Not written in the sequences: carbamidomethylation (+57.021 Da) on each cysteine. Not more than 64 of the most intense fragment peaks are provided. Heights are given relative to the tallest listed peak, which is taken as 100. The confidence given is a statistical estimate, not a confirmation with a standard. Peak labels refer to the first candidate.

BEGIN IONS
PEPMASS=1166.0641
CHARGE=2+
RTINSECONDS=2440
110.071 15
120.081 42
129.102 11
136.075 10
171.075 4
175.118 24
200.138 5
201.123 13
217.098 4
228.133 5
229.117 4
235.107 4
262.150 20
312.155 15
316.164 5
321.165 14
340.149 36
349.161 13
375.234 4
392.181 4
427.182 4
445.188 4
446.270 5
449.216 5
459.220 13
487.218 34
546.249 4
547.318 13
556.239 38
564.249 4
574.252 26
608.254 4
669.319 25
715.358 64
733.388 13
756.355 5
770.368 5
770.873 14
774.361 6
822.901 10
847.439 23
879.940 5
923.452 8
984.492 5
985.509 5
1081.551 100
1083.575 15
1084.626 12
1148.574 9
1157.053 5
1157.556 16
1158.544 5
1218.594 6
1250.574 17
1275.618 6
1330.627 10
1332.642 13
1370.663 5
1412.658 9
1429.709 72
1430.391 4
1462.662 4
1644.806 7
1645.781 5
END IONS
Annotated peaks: 175.118 y1+ +R, 262.150 y2+ +S, 375.234 y3+ +I, 446.270 y4+ +A, 547.318 y5+ +T, 733.388 y6+ +W, 847.439 y7+ +N, 984.492 y8+ +H, 1081.551 y9+ +P, 1218.594 y10+ +H, 1275.618 y11+ +G, 1332.642 y12+ +G, 1429.709 y13+ +P, 715.358 y13++, 1644.806 y15+ +SQ, 822.901 y15++, 340.149 b3+ +(-17.03)-QEV, 487.218 b4+ +F, 574.252 b5+ +S, 774.361 b7+ +LS, 1250.574 b12+, 1412.658 y13-NH3+, 770.368 y14-H2O++, 770.873 y14-NH3++, 556.239 b5-H2O+, 669.319 b6-H2O+, 756.355 b7-H2O+, 312.155 a3+, 459.220 a4+, 1157.053 p-H2O++, 1157.556 p-NH3++, 201.123 internal-SL, 217.098 internal-FS-H2O, 229.117 internal-EV, 235.107 internal-FS, 349.161 internal-PHN, 110.071 H immonium, 120.081 F immonium
Leading candidate: (-17.03)-QEVFSLSQPGGHPHNWTAISR
Estimated probability: 99%
Formula: C104H151N31O31
Monoisotopic mass: 2330.1192 Da
Mass error: -2.4 ppm
Explained intensity: 81%
Protein match: Nucleoporin NDC1 (NDC1, Q9BTX1)
Protein's organism: Homo sapiens
Neutral mass: 2330.114 Da
Order taken from the database: Q1-V3

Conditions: The sample derives from Homo sapiens. Sample conditions: run type: fraction series; strain: HCCLM3; material: cells; health: hepatocellular carcinoma; method: Q Exactive, data-dependent LC-MS/MS. The method of fragmentation was HCD.